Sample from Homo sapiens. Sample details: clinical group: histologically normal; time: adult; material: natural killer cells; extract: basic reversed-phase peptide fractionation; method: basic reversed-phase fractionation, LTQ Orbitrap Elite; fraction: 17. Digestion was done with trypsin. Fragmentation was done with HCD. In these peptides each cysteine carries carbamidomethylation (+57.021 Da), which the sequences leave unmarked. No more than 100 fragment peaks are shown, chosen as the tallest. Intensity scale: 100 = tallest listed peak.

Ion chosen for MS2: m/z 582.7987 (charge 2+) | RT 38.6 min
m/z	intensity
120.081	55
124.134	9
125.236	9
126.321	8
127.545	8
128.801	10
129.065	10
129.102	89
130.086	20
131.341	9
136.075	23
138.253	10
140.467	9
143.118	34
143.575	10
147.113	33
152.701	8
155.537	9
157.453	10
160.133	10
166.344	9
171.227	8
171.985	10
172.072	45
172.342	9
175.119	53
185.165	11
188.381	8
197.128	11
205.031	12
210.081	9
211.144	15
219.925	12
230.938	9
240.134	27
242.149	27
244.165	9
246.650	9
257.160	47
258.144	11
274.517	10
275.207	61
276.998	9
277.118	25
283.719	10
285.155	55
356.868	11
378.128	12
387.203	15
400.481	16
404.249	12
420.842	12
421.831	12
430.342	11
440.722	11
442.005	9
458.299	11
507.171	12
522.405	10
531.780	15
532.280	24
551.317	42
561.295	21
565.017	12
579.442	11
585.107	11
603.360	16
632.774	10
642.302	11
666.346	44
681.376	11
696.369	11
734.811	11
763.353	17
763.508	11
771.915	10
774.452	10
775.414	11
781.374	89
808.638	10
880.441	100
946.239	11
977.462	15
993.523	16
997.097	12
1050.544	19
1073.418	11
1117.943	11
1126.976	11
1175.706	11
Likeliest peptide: (+43.01)-AGLVDDFEKK
Assignment confidence: near certain
Mods: carbamylation on the N-terminus; Theoretical neutral mass: 1163.5823 Da; Precursor mass error: +0.5 ppm; Intensity explained: 46%; Bond coverage: 9 of 9; From protein: ATP synthase peripheral stalk subunit d, mitochondrial (ATP5PD, O75947); Position in protein: 64-73; Observed mass: 1163.583 Da; Order taken from the database: none
Ions assigned: y7+ 880.441 | y6+ 781.374 | y1-H2O+ 129.102 | y2+ 275.207 | imm(F) 120.081 | b3+ 285.155 | a3+ 257.160 | b2+ 172.072 | y5+ 666.346 | y4+ 551.317 | y1+ 147.113 | y1-NH3+ 130.086 | y9+ 1050.544 | y6-H2O+ 763.353 | y8+ 993.523 | y3+ 404.249 | internal-DDF 378.128 | internal-DDFE 507.171 | y7++ 440.722